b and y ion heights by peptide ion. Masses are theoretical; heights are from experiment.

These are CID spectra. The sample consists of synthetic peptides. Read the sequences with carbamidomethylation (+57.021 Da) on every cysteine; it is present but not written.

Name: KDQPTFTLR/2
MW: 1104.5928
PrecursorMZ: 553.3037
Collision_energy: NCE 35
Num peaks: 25
175.119 3 y(1)
235.124 1 b(4) 2+
244.129 9 b(2)
268.663 1 y(4) 2+
285.648 1 b(5) 2+
288.203 3 y(2)
319.187 1 y(5) 2+
359.182 1 b(6) 2+
367.713 2 y(6) 2+
372.188 7 b(3)
389.251 8 y(3)
409.706 1 b(7) 2+
431.743 1 y(7) 2+
466.248 1 b(8) 2+
469.241 1 b(4)
489.256 1 y(8) 2+
536.319 12 y(4)
570.288 1 b(5)
637.367 7 y(5)
717.357 4 b(6)
734.420 100 y(6)
818.404 2 b(7)
862.478 40 y(7)
931.488 5 b(8)
977.505 67 y(8)

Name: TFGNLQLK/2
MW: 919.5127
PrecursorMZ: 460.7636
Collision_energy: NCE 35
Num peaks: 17
147.113 1 y(1)
249.123 22 b(2)
251.173 1 y(4) 2+
260.197 4 y(2)
306.145 1 b(3)
308.195 1 y(5) 2+
336.706 1 y(6) 2+
388.255 3 y(3)
410.240 4 y(7) 2+
420.188 2 b(4)
501.340 3 y(4)
533.272 1 b(5)
615.382 3 y(5)
661.330 1 b(6)
672.404 100 y(6)
774.414 2 b(7)
819.472 2 y(7)

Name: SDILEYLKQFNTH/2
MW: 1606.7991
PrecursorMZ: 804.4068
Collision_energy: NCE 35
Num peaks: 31
257.124 5 y(2)
316.150 12 b(3)
371.167 9 y(3)
387.698 1 y(6) 2+
429.234 7 b(4)
444.240 1 y(7) 2+
518.236 18 y(4)
525.772 6 y(8) 2+
545.793 1 b(9) 2+
558.277 18 b(5)
590.293 15 y(9) 2+
619.327 6 b(10) 2+
646.294 44 y(5)
646.835 44 y(10) 2+
676.348 6 b(11) 2+
703.377 100 y(11) 2+
721.340 31 b(6)
726.872 5 b(12) 2+
760.891 3 y(12) 2+
774.389 72 y(6)
834.424 23 b(7)
887.473 46 y(7)
962.519 4 b(8)
1050.537 62 y(8)
1090.578 16 b(9)
1179.579 33 y(9)
1237.646 20 b(10)
1292.663 8 y(10)
1351.689 15 b(11)
1405.747 1 y(11)
1452.737 23 b(12)

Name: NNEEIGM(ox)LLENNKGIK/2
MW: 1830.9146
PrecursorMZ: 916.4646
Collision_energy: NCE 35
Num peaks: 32
317.218 14 y(3)
358.136 6 b(3)
445.313 10 y(4)
458.267 15 y(8) 2+
487.178 32 b(4)
559.356 11 y(5)
588.326 1 y(10) 2+
600.262 17 b(5)
657.284 10 b(6)
673.379 42 y(12) 2+
673.399 42 y(6)
737.900 18 y(13) 2+
758.359 3 b(13) 2+
786.870 18 b(14) 2+
802.422 71 y(14) 2+
802.442 71 y(7)
804.319 4 b(7)
843.412 32 b(15) 2+
859.443 17 y(15) 2+
1028.610 32 y(9)
1030.487 9 b(9)
1159.530 11 b(10)
1175.645 15 y(10)
1232.667 100 y(11)
1273.573 6 b(11)
1345.751 32 y(12)
1387.616 4 b(12)
1474.793 11 y(13)
1515.711 8 b(13)
1572.732 3 b(14)
1603.836 2 y(14)
1685.816 15 b(15)

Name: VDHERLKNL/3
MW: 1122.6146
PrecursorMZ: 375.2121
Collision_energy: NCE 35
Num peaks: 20
132.102 1 y(1)
176.584 1 b(3) 2+
215.103 9 b(2)
241.106 1 b(4) 2+
244.166 1 y(4) 2+
246.145 2 y(2)
319.156 2 b(5) 2+
322.216 4 y(5) 2+
352.162 2 b(3)
374.240 1 y(3)
375.698 1 b(6) 2+
439.746 15 b(7) 2+
455.267 100 y(7) 2+
481.204 2 b(4)
512.780 86 y(8) 2+
637.305 1 b(5)
643.425 1 y(5)
750.389 1 b(6)
772.468 1 y(6)
878.484 1 b(7)

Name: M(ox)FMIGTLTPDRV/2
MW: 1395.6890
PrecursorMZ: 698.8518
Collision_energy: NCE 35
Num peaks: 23
274.187 8 y(2)
295.111 28 b(2)
389.214 2 y(3)
401.227 5 y(7) 2+
426.152 63 b(3)
429.738 3 y(8) 2+
486.267 100 y(4)
486.280 100 y(9) 2+
539.236 36 b(4)
587.315 65 y(5)
596.257 16 b(5)
625.334 10 y(11) 2+
640.312 67 b(11) 2+
801.446 17 y(7)
810.389 23 b(7)
858.468 87 y(8)
911.437 28 b(8)
971.552 45 y(9)
1008.489 1 b(9)
1102.593 17 y(10)
1123.516 2 b(10)
1249.661 1 y(11)
1279.617 1 b(11)

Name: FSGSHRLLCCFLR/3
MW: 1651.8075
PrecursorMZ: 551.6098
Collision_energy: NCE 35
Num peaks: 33
175.119 2 y(1)
218.139 1 y(3) 2+
235.108 19 b(2)
258.614 1 b(5) 2+
288.203 1 y(2)
292.129 1 b(3)
298.155 1 y(4) 2+
336.664 2 b(6) 2+
378.170 2 y(5) 2+
379.161 2 b(4)
393.206 3 b(7) 2+
434.712 2 y(6) 2+
449.748 5 b(8) 2+
491.254 3 y(7) 2+
516.220 5 b(5)
529.764 13 b(9) 2+
569.305 7 y(8) 2+
595.302 5 y(4)
609.779 2 b(10) 2+
637.834 12 y(9) 2+
672.321 3 b(6)
681.350 12 y(10) 2+
683.313 2 b(11) 2+
709.861 100 y(11) 2+
739.855 2 b(12) 2+
753.377 56 y(12) 2+
755.333 10 y(5)
785.405 2 b(7)
868.417 2 y(6)
898.489 1 b(8)
981.501 1 y(7)
1058.520 1 b(9)
1365.619 1 b(11)

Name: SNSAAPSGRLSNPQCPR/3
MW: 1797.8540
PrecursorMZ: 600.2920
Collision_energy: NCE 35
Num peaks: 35
175.119 1 y(1)
202.082 9 b(2)
272.172 4 y(2)
280.634 1 y(4) 2+
289.114 4 b(3)
329.160 7 y(5) 2+
360.151 3 b(4)
386.182 4 y(6) 2+
429.698 1 y(7) 2+
431.188 24 b(5)
432.202 4 y(3)
471.244 1 b(10) 2+
514.760 4 b(11) 2+
528.241 2 b(6)
560.261 3 y(4)
564.291 4 y(9) 2+
571.781 11 b(12) 2+
592.801 2 y(10) 2+
615.273 1 b(7)
620.307 1 b(13) 2+
636.317 4 y(11) 2+
657.314 11 y(5)
672.295 1 b(8)
720.362 100 y(13) 2+
755.881 84 y(14) 2+
764.352 1 b(15) 2+
771.357 4 y(6)
812.878 1 b(16) 2+
828.396 1 b(9)
856.418 1 y(16) 2+
858.389 1 y(7)
941.480 1 b(10)
971.473 1 y(8)
1028.512 1 b(11)
1142.555 2 b(12)